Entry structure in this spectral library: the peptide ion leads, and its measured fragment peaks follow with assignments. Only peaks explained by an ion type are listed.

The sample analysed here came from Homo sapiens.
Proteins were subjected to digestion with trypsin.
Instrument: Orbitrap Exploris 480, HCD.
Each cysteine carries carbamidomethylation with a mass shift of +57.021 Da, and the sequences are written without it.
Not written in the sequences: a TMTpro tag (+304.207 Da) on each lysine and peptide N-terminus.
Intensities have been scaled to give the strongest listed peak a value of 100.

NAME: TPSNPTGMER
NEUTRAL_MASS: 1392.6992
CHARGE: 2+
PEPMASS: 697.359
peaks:
112.09  13 immonium R-NH3
158.09  10 y1-NH3
175.12  74 y1
238.12  9 internal PTG-H2O
256.13  9 internal PTG
281.12  7 internal PSN-H2O
287.14  12 y2-NH3
299.14  20 internal PSN
305.21  36 cleaved tag
378.27  24 a1
406.26  79 b1
492.22  9 y4
590.34  9 b3
673.30  30 y6-NH3
690.32  37 y6
704.39  40 b4
787.34  16 y7-NH3
804.37  9 y7
891.40  8 y8
970.44  6 y9-H2O
971.43  16 y9-NH3
988.45  100 y9
Assignment confidence: 0.99

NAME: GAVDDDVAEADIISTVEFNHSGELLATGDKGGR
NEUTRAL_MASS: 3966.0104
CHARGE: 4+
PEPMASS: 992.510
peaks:
110.07  10 immonium H
173.09  5 internal AT
175.12  4 y1
201.09  26 internal AE
201.12  7 internal IS
229.12  4 internal DI
231.06  7 internal DD
272.12  5 internal AEA
289.16  3 y3
298.10  8 internal EAD-H2O
300.16  5 internal VAE
316.11  9 internal EAD
346.09  13 internal DDD
361.24  5 y4(2+)
387.15  17 internal AEAD
417.20  3 internal STVE
433.27  15 b2
445.16  3 internal VDDD
532.34  28 b3
647.37  13 b4
721.46  24 y4
739.42  5 y12(2+)
762.40  11 b5
782.93  10 y13(2+)
851.46  10 y14(2+)
877.42  100 b6
893.51  6 y6
908.48  8 y15(2+)
976.49  47 b7
982.02  8 y16(2+)
994.56  8 y7
1037.53  3 y17-H2O(2+)
1038.04  5 y17-NH3(2+)
1046.54  11 y17(2+)
1047.53  27 b8
1065.60  13 y8
1096.07  7 y18(2+)
1146.60  6 y19(2+)
1176.57  8 b9
1178.68  8 y9
1181.61  6 y20-NH3(2+)
1190.11  17 y20(2+)
1238.15  4 y21-NH3(2+)
1246.66  8 y21(2+)
1291.77  7 y10
1362.63  23 b11
1475.72  4 b12
1477.83  9 y12
1564.86  11 y13
1701.92  4 y14
Assignment confidence: 0.99

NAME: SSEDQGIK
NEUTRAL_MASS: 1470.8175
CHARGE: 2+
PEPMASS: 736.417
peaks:
305.21  48 cleaved tag
364.25  8 a1
392.25  33 b1
451.32  100 y1
479.28  11 b2
564.40  12 y2
580.32  17 a3
608.32  17 b3
621.43  31 y3
723.35  70 b4
732.46  17 y4-NH3
749.48  23 y4
851.41  25 b5
864.51  12 y5
908.43  45 b6
993.51  11 a7
1021.51  27 b7
1080.59  11 y7
Assignment confidence: 0.99

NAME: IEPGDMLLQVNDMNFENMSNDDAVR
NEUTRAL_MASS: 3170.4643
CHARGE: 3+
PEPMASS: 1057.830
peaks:
120.08  7 immonium F
158.09  4 y1-NH3
175.12  31 y1
199.18  4 internal LL-CO
200.14  5 internal QV-CO
227.18  3 internal LL
228.13  3 internal QV
230.08  8 internal ND
242.15  11 internal LQ
246.09  3 internal MN
257.16  3 y2-NH3
262.12  3 internal NF
270.11  22 internal PGD
274.19  5 y2
305.21  6 cleaved tag
329.15  5 internal VND
345.22  31 y3
361.12  4 internal NDM
390.30  7 a1
391.16  3 internal NFE
401.15  5 internal PGDM
418.30  26 b1
460.25  21 y4
519.35  4 a2
547.34  66 b2
575.28  5 y5
689.32  7 y6
701.42  3 b4
776.35  20 y7
798.43  3 b5-H2O
816.44  100 b5
907.39  9 y8
919.49  4 a6
947.48  74 b6
1004.41  4 y9-NH3
1021.44  16 y9
1032.57  5 a7
1060.57  38 b7
1132.47  3 y10-H2O
1133.46  3 y10-H2O iso1
1150.48  13 y10
1173.65  14 b8
1297.55  10 y11
1301.71  5 b9
1394.57  3 y12-NH3
1411.59  8 y12
1542.63  5 y13
1543.63  6 y13 iso1
1771.70  4 y15
1772.70  6 y15 iso1
Assignment confidence: 0.99

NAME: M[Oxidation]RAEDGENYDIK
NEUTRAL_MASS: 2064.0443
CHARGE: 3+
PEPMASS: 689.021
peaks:
136.08  41 immonium Y
305.21  31 cleaved tag
451.32  100 y1
462.23  14 b5(2+)
564.40  75 y2
662.36  9 b3-NH3
667.69  53 p-CH4SO(3+)
679.43  40 y3
751.33  15 b10(2+)
842.49  12 y4
859.46  46 b5-CH4SO
956.54  9 y5
1045.52  15 b7-CH4SO
1142.61  16 y7
1159.56  18 b8-CH4SO
1437.66  63 b10-CH4SO
Assignment confidence: 0.99